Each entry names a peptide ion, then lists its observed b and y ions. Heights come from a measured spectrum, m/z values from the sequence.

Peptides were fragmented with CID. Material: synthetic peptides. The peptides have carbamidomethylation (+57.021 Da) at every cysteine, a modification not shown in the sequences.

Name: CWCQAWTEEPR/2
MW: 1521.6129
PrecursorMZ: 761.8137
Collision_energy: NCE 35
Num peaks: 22
272.172 260 y2
316.156 6 y5++
347.117 134 b2
401.214 177 y3
409.196 4 y6++
507.148 109 b3
530.257 177 y4
588.759 36 y9++
631.305 999 y5
635.206 99 b4
681.798 23 y10++
706.244 189 b5
817.384 430 y6
888.421 249 y7
892.323 255 b6
993.371 72 b7
1016.480 197 y8
1122.413 112 b8
1176.510 301 y9
1251.456 166 b9
1348.509 13 b10
1362.590 3 y10

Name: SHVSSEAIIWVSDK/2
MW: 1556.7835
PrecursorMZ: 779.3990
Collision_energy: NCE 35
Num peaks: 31
225.098 196 b2
262.140 20 y2
324.167 378 b3
349.172 138 y3
411.199 145 b4
448.240 168 y4
462.743 30 b9++
498.231 47 b5
555.783 17 b10++
574.303 6 y10++
605.317 66 b11++
627.273 160 b6
634.320 514 y5
648.833 59 b12++
667.354 36 y12++
698.310 640 b7
706.346 73 b13++
735.883 447 y13++
747.404 538 y6
811.394 377 b8
860.488 296 y7
924.479 563 b9
931.525 257 y8
1060.567 244 y9
1110.558 201 b10
1147.599 296 y10
1209.626 313 b11
1234.631 999 y11
1296.658 127 b12
1333.700 757 y12
1411.685 107 b13

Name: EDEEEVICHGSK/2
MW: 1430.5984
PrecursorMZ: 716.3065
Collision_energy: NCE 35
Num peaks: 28
234.145 38 y2
245.077 16 b2
291.166 84 y3
351.174 53 y6++
374.119 108 b3
428.225 251 y4
465.229 211 y8++
503.162 94 b4
529.750 54 y9++
571.227 130 b9++
588.256 999 y5
594.272 321 y10++
599.738 101 b10++
632.205 157 b5
643.254 186 b11++
651.785 130 y11++
701.340 611 y6
731.273 60 b6
800.408 366 y7
844.357 50 b7
929.451 181 y8
1004.388 8 b8
1058.494 157 y9
1141.447 147 b9
1187.536 39 y10
1198.468 68 b10
1285.500 113 b11
1302.563 7 y11

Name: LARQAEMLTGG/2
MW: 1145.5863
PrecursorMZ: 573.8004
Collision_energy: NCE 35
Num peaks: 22
185.128 7 b2
234.108 133 y3
335.188 3 b6++
341.230 26 b3
347.193 73 y4
400.708 10 b7++
457.250 110 b8++
469.288 35 b4
478.233 81 y5
507.774 999 b9++
517.258 16 y10++
536.284 255 b10++
540.325 44 b5
607.276 21 y6
669.368 132 b6
678.313 6 y7
800.408 183 b7
806.371 18 y8
913.492 435 b8
962.472 12 y9
1014.540 32 b9
1033.510 2 y10

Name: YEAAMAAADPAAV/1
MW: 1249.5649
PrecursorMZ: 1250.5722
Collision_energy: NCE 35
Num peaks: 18
357.213 5 y4
435.187 24 b4
472.240 10 y5
543.277 5 y6
566.228 7 b5
614.314 38 y7
637.265 119 b6
685.352 34 y8
708.302 169 b7
779.339 240 b8
816.392 34 y9
887.429 13 y10
894.366 999 b9
958.466 28 y11
991.419 60 b10
1062.456 314 b11
1087.509 9 y12
1133.493 740 b12

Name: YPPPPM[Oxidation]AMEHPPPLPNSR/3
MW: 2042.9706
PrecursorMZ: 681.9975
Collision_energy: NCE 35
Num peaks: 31
261.123 934 b2
262.151 166 y2
293.669 2 y5++
342.195 35 y6++
358.176 173 b3
376.194 15 y3
390.722 128 y7++
439.248 999 y8++
455.229 53 b4
473.247 84 y4
507.778 62 y9++
552.282 58 b5
572.299 9 y10++
584.252 191 b10++
586.331 44 y5
632.778 116 b11++
637.819 132 y11++
673.338 435 y12++
729.831 43 b13++
770.354 80 b7
780.436 172 y7
786.373 44 b14++
795.382 695 y14++
834.899 27 b15++
877.489 418 y8
901.395 30 b8
935.437 12 b17++
940.961 126 y17++
1014.548 21 y9
1030.437 32 b9
1167.496 183 b10

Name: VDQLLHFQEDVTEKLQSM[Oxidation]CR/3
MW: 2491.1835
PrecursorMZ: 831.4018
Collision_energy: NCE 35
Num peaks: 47
241.596 2 y3++
285.112 6 y4++
335.150 23 y2
343.161 65 b3
349.141 3 y5++
405.683 8 y6++
427.232 11 b7++
456.245 55 b4
469.731 49 y7++
482.185 37 y3
491.261 20 b8++
534.252 15 y8++
569.217 138 y4
569.329 138 b5
584.776 22 y9++
613.296 52 b10++
634.310 222 y10++
691.824 86 y11++
697.276 147 y5
706.388 115 b6
713.354 25 b12++
756.345 60 y12++
777.875 52 b13++
810.360 999 y6
820.374 73 y13++
853.457 59 b7
893.909 223 y14++
898.465 115 b15++
938.455 84 y7
962.494 723 b16++
981.515 38 b8
1006.010 13 b17++
1018.980 327 y16++
1067.497 51 y8
1075.522 80 y17++
1110.558 62 b9
1139.551 32 y18++
1168.545 44 y9
1197.065 7 y19++
1225.585 137 b10
1267.613 17 y10
1324.653 65 b11
1425.701 20 b12
1511.683 7 y12
1554.743 51 b13
1639.741 2 y13
1682.838 1 b14

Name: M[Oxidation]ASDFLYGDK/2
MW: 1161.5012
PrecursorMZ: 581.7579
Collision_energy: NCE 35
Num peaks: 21
219.080 170 b2
262.140 23 y2
298.158 21 y5++
306.112 43 b3
319.161 202 y3
371.692 9 y6++
421.139 51 b4
429.206 195 y7++
472.722 999 y8++
482.225 433 y4
508.240 18 y9++
568.207 72 b5
595.309 135 y5
681.291 69 b6
742.377 187 y6
844.355 84 b7
857.404 321 y7
901.376 29 b8
944.436 689 y8
1015.473 59 y9
1016.403 80 b9

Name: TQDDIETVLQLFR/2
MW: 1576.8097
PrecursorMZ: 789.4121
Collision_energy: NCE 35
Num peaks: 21
230.114 32 b2
322.187 265 y2
345.140 52 b3
435.271 342 y3
460.167 99 b4
563.330 590 y4
573.251 167 b5
676.414 999 y5
702.294 163 b6
775.482 260 y6
803.342 37 b7
876.530 519 y7
902.410 265 b8
1005.573 797 y8
1015.494 173 b9
1118.657 138 y9
1143.553 158 b10
1233.684 91 y10
1256.637 248 b11
1348.711 393 y11
1403.705 128 b12